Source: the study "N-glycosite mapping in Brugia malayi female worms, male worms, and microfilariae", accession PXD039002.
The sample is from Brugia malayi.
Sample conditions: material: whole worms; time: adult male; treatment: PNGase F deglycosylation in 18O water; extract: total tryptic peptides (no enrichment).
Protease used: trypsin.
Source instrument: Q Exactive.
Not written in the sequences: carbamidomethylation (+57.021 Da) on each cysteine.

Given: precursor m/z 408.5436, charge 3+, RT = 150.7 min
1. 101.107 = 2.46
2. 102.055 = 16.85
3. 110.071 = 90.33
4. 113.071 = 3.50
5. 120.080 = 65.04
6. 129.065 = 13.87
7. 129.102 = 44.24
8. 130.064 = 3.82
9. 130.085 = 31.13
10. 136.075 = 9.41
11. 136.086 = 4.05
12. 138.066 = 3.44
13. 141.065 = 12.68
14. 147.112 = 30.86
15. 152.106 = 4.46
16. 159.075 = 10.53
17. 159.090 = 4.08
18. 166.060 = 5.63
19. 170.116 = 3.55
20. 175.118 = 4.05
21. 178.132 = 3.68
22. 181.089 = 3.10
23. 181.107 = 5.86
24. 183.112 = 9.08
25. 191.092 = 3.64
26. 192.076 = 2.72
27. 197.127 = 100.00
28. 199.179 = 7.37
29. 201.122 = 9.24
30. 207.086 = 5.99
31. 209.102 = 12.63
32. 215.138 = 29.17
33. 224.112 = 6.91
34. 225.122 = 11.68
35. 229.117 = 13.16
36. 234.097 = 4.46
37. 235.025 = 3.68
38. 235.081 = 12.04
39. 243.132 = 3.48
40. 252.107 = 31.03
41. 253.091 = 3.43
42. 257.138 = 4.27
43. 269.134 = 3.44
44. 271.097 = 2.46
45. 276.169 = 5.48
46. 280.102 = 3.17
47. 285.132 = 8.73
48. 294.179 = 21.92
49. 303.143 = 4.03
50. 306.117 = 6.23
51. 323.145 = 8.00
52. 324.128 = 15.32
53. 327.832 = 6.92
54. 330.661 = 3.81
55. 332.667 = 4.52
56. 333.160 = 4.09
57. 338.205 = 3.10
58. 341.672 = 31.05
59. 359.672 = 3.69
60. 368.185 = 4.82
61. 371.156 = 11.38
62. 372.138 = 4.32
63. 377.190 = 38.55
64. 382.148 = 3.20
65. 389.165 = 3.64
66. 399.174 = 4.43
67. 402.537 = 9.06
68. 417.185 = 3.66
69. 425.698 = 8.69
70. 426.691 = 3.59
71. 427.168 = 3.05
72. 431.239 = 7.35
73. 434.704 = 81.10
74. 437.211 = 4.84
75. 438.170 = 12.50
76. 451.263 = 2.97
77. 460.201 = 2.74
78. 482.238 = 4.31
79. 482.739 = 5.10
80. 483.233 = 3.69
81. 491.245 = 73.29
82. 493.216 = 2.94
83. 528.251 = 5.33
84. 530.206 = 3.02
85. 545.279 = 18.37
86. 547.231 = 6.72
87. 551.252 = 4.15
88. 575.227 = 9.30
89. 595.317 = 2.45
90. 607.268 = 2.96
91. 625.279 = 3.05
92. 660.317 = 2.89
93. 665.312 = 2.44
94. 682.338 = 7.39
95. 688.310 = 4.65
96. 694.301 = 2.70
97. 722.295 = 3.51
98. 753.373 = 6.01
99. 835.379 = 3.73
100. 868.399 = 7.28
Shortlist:
#1 ELLDAHNHFK | confident, 99%
Modified residues: none; Molecular formula: C55H82N16O16; Calculated monoisotopic mass: 1222.6095 Da; Precursor mass error: -0.4 ppm; Intensity explained: 69%; Species: Brugia malayi; Measured neutral mass: 1222.609 Da
Annotation: 101.107 immonium K, 102.055 a1, 110.071 immonium H, 120.080 immonium F, 129.102 y1-H2O, 130.085 y1-NH3, 147.112 y1, 181.107 internal AH-CO, 201.122 internal LD-CO, 209.102 internal AH, 215.138 a2, 224.112 internal HN-CO, 225.122 b2-H2O, 229.117 internal LD, 243.132 b2, 252.107 internal HN, 257.138 internal HF-CO, 276.169 y2-H2O, 285.132 internal HF, 294.179 y2, 323.145 internal AHN, 324.128 internal DAH, 327.832 y8(3+), 333.160 y5-NH3(2+), 338.205 b3-H2O, 341.672 y5(2+), 377.190 y6(2+), 389.165 internal HNH, 399.174 internal NHF, 402.537 p-H2O(3+), 425.698 y7-H2O(2+), 431.239 y3, 434.704 y7(2+), 437.211 internal LDAH, 438.170 internal DAHN, 460.201 internal AHNH, 482.238 y8-H2O(2+), 482.739 y8-H2O(2+)+i, 491.245 y8(2+), 528.251 y4-NH3, 545.279 y4, 665.312 y5-NH3, 682.338 y5, 753.373 y6, 868.399 y7